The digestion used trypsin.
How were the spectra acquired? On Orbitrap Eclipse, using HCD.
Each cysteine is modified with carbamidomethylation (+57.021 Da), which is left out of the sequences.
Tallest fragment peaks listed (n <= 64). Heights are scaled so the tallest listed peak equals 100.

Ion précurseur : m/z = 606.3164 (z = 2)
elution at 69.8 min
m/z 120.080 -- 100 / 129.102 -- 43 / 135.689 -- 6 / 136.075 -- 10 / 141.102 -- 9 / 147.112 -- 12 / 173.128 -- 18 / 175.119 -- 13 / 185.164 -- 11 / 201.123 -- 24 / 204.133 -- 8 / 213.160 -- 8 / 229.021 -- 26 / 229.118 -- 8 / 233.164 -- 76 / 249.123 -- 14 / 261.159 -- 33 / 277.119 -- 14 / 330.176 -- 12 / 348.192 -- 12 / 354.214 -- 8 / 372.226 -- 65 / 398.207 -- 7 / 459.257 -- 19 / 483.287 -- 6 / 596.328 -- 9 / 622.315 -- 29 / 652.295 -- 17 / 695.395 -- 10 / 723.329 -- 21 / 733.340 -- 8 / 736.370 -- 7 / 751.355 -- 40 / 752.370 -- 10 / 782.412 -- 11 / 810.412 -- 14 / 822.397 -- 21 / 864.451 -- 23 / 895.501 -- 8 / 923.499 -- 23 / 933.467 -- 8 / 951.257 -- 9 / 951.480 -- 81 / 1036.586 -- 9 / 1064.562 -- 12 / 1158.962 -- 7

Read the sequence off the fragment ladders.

Precursor at m/z 606.3164 and 2+, hence neutral mass 1210.618 Da.

The y ions, taken from the C-terminus, build up from water plus a proton (19.018):
y1 147.112: +128.094 = K
y2 204.133: +57.021 = G
y4 372.226: +168.093 = a gap consistent with A + P
y5 459.257: +87.031 = S
y6 622.315: +163.058 = Y
y7 751.355: +129.040 = E
y8 864.451: +113.096 = L/I
y9 951.480: +87.029 = S
y10 1064.562: +113.082 = L/I
From the final y ion to the full peptide (MH+): 147.06 = F

Beginning at a proton (1.007), read the b ions from the N-terminus:
b2 261.159: +260.152 = a gap consistent with F + L/I
b3 348.192: +87.033 = S

These steps get as far as FLSLEYS[168.093 Da]GK, leaving the gaps open. Read L as L or I.

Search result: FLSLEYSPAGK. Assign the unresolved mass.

168.093 Da is PA, whose residues add up to 168.090.
Its calculated mass is 1210.623 Da, and the precursor gives 1210.618.

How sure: 99%
Ion assignments:
147.112: y1
204.133: y2
372.226: y4
459.257: y5
622.315: y6
751.355: y7
864.451: y8
951.480: y9
1064.562: y10
261.159: b2
348.192: b3
129.102: y1-H2O
354.214: y4-H2O
733.340: y7-H2O
933.467: y9-H2O
330.176: b3-H2O
822.397: b7-H2O
233.164: a2
173.128: int LS-CO
201.123: int LS
120.080: imm F
136.075: imm Y